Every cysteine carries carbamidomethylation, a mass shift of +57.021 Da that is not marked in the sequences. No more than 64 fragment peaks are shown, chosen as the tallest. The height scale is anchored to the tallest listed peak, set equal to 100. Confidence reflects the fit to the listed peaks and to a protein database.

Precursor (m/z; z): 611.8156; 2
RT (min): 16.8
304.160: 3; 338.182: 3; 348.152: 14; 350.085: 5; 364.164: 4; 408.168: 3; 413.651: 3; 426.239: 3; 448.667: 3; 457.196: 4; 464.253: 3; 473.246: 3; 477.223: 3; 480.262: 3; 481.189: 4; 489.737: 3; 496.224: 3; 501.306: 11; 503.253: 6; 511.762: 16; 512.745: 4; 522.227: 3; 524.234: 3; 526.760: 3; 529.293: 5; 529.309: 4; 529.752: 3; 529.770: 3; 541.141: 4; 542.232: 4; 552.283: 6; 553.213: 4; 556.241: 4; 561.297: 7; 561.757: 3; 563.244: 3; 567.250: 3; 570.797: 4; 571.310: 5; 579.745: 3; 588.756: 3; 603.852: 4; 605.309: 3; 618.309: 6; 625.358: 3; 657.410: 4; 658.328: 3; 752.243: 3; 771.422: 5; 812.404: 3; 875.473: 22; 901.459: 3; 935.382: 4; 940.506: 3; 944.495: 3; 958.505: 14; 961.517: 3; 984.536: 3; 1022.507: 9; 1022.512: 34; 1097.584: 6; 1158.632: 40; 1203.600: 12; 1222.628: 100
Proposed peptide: TVM(ox)SMRPGTVK (0.99)
Modifications: oxidation on M3; Formula: C50H91N15O16S2; Calculated monoisotopic mass: 1221.6210 Da; Intensity explained: 50%; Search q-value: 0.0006; Organism: Caulobacter vibrioides; Residues the ladder does not order: S4-M5, P7-K11
Fragment annotation: b3 (348.152); y5 (501.306); y9-NH3^2 (503.253); y9^2 (511.762); y10-CH4SO^2 (529.293); b10-H2O^2 (529.752); y10-H2O^2 (552.283); y10^2 (561.297); y6 (657.410); y7-NH3 (771.422); y8 (875.473); y9 (1022.512); precursor (1222.628)

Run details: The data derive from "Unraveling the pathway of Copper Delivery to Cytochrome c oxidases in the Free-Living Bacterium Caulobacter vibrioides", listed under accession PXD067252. Taxonomy: Caulobacter vibrioides NA1000. Recorded for this sample: strain: NA1000; material: whole cells. Protein digestion was performed with trypsin. The experiment used timsTOF Pro as its mass spectrometer.